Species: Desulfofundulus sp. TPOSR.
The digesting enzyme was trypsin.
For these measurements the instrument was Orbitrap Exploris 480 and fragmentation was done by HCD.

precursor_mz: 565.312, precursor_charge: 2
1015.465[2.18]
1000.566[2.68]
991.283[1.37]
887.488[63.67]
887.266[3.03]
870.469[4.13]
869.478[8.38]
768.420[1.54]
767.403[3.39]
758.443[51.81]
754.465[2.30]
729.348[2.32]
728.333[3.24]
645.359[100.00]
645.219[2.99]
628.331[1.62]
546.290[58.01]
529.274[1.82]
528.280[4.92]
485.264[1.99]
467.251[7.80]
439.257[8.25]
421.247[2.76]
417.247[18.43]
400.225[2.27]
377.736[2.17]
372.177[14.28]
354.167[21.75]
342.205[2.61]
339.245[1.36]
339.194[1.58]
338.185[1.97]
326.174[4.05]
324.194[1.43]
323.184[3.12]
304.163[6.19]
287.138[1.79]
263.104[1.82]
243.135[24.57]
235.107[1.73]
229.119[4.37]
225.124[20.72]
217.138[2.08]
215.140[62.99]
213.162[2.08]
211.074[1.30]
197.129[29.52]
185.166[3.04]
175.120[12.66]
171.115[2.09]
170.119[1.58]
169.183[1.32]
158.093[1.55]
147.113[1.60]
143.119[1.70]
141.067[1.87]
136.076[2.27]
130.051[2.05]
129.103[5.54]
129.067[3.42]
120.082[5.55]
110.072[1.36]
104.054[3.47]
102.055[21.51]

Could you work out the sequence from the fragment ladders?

The 2+ precursor at m/z 565.312 corresponds to a neutral mass of 1128.609 Da.

The y series goes from the C-terminus, and its starting value is water plus a proton (19.018):
y1 175.120: +156.102 = R
y2 304.163: +129.043 = E
y3 417.247: +113.084 = L/I
y4 546.290: +129.043 = E
y5 645.359: +99.069 = V
y6 758.443: +113.084 = L/I
y7 887.488: +129.045 = E
y8 1000.566: +113.078 = L/I
Spacing between the final y ion and MH+: 129.05 = E

With a proton (1.007) as the starting point, the b ladder from the N-terminus reads:
b2 243.135: +242.128 = a gap (could be E + L/I, or K + N, in either order)
b3 372.177: +129.042 = E
b4 485.264: +113.087 = L/I

We match the spectrum to ELEIVELER, calculated mass 1128.603 Da. The steps do not tell L from I, so the letters chosen there are not shown by the ladders.

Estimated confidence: 99%
Peak assignments:
645.359,y(5)
887.488,y(7)
215.140,a(2)
546.290,y(4)
758.443,y(6)
243.135,b(2)
354.167,b(3)-H2O
102.055,a(1)
225.124,b(2)-H2O
417.247,y(3)
372.177,b(3)
175.120,y(1)
869.478,y(7)-H2O
467.251,b(4)-H2O
304.163,y(2)
528.280,y(4)-H2O
229.119,internal VE
323.184,y(5)++
185.166,internal IV-CO
1000.566,y(8)
342.205,internal EIV
400.225,y(3)-NH3
213.162,internal IV
485.264,b(4)
287.138,y(2)-NH3
628.331,y(5)-NH3
158.093,y(1)-NH3
324.194,internal EIV-H2O